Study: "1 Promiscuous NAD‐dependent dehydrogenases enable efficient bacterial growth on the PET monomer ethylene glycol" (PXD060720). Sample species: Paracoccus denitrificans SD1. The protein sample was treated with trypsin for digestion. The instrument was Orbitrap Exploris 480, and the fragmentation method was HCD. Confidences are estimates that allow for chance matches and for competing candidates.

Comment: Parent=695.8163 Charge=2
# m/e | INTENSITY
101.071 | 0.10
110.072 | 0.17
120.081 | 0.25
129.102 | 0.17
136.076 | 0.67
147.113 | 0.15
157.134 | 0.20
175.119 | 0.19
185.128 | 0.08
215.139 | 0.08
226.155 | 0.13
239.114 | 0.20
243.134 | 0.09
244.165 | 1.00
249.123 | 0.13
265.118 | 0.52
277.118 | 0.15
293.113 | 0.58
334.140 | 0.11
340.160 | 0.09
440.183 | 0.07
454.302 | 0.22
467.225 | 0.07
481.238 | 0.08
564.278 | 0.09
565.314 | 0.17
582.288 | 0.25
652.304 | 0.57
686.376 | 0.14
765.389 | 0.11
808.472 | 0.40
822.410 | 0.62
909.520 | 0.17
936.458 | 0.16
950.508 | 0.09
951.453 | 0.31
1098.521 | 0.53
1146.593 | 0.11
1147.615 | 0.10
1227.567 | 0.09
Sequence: YEFEGIGQYER (0.99)
Precursor mass error: -1.5 ppm; Intensity explained: 54%; Backbone bonds with an ion: 8 of 10; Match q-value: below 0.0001; Protein: Carbohydrate ABC transporter membrane protein 1, CUT1 family (Pden_3405, A1B7I2); Protein positions: 45-55; Organism: Paracoccus denitrificans; Measured neutral mass: 1389.618 Da
Interpreted peaks: 101.071 Imm-Q; 120.081 Imm-F; 136.076 Imm-Y; 175.119 y_1; 249.123 int EF-CO; 265.118 a_2; 277.118 int EF; 293.113 b_2; 334.140 int FEG; 440.183 b_3; 467.225 y_3; 652.304 y_5; 765.389 y_6; 822.410 y_7; 951.453 y_8; 1098.521 y_9; 1227.567 y_10
Further peaks fit a co-eluting peptide: LETHTPAWPLPK (2+), giving 147.113 y_1; 243.134 b_2; 244.165 y_2; 454.302 y_4; 481.238 b_4; 582.288 b_5; 808.472 y_7; 909.520 y_8; 936.458 b_8; 1146.593 b_10